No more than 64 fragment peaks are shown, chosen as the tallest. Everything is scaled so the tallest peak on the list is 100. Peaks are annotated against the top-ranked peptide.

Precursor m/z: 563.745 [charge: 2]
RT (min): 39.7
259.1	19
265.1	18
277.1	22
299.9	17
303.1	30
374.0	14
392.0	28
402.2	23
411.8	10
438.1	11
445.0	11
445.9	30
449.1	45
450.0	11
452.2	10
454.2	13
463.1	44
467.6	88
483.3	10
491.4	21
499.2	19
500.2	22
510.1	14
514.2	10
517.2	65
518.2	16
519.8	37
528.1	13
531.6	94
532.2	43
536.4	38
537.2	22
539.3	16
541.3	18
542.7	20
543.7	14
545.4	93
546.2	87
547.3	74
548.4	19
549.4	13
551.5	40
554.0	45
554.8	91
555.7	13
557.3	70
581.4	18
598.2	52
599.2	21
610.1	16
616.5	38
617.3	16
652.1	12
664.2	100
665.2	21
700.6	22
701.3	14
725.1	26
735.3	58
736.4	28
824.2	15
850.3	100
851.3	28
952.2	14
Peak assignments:
m/z 303.1: y2 +QR
m/z 402.2: y3 +V
m/z 517.2: y4 +D
m/z 664.2: y5 +F
m/z 735.3: y6 +A
m/z 850.3: y7 +D
m/z 277.1: b2 +M[+15.9949]E
m/z 392.0: b3 +D
m/z 463.1: b4 +A
m/z 610.1: b5 +F
m/z 725.1: b6 +D
m/z 824.2: b7 +V
m/z 952.2: b8 +Q
m/z 499.2: y4-18
m/z 374.0: b3-18
m/z 445.0: b4-18
m/z 259.1: b2-18 or y4(2+)
m/z 554.8: parent-18(2+)
m/z 518.2: y4 13C
m/z 665.2: y5 13C
m/z 736.4: y6 13C
m/z 851.3: y7 13C
Leading candidate: M[+15.9949]EDAFDVQR
Conf.: 99%
Share of listed intensity explained: 38% | Backbone bonds with an ion: 7 of 8 | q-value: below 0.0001 | Protein: Ribosomal RNA large subunit methyltransferase K/L (rlmL, Q8XDB2) | Residues: 625-633 | Protein's organism: Escherichia coli | Neutral mass: 1125.475 Da | Order taken from the database: M1-E2

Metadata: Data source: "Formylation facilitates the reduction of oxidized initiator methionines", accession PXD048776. Taxon: Escherichia coli. The study asks how formylation or acetylation of initiator methionines affects their oxidation and their enzymatic reduction by methionine sulfoxide reductases. These two runs appear to be in vitro assays of a formylated MobB N-terminal substrate reduced by MsrA or by MsrB. Conditions of this sample: method: C18 nanoLC, Orbitrap Fusion Lumos, positive mode, DDA CID. Digested with trypsin. The fragmentation method was CID. Expect fragment mass errors of up to 0.5 m/z.